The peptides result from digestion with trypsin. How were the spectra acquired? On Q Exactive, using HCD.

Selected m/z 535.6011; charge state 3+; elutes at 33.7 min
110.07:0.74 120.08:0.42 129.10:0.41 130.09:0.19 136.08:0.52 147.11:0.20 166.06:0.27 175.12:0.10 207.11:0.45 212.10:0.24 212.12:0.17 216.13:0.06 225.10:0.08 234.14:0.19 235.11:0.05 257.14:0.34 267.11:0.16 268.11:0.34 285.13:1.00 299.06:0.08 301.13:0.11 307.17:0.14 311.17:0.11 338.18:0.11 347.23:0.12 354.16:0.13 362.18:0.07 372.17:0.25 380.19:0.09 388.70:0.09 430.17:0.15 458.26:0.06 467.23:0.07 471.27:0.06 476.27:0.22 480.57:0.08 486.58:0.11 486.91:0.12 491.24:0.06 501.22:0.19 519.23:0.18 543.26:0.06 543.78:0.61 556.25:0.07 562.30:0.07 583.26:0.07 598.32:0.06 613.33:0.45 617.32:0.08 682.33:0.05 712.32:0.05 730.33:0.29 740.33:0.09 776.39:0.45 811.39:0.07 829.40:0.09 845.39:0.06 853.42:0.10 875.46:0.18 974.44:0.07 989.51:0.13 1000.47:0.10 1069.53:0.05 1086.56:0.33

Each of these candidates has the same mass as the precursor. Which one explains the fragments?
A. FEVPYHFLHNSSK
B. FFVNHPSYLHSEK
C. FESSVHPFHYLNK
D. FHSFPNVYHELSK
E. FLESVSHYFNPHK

Answer: D
Matched b and y ions per candidate: 2 for A, 6 for B, 1 for C, 18 for D and 1 for E.

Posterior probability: 99%
Fragment assignments:
b2 285.13
H immonium 110.07
y9++ 543.78
Y immonium 136.08
y5 613.33
int(SF-CO) 207.11
y6 776.39
F immonium 120.08
y1-H2O 129.10
a2 257.14
y9 1086.56
b6 730.33
b3 372.17
int(PN) 212.10
y4 476.27
y1 147.11
y2 234.14
y1-NH3 130.09
b4-H2O 501.22
b4 519.23
y7 875.46
int(HE) 267.11
int(YHE) 430.17
y5++ 307.17
y8 989.51
b3-H2O 354.16
y12+++ 13C 486.91
y3 347.23
int(PNV) 311.17
y12+++ 486.58
int(YH) 301.13
int(HEL) 380.19
y6++ 388.70
b7 829.40
int(PNVYHE) 740.33
int(HS) 225.10
y10++ 617.32
b7-H2O 811.39
b8-H2O 974.44
int(HEL-H2O) 362.18
int(HELS) 467.23
y2-H2O 216.13
y4-H2O 458.26
a4 491.24
int(YHEL) 543.26
b6-H2O 712.32
int(SF) 235.11
y9-NH3 1069.53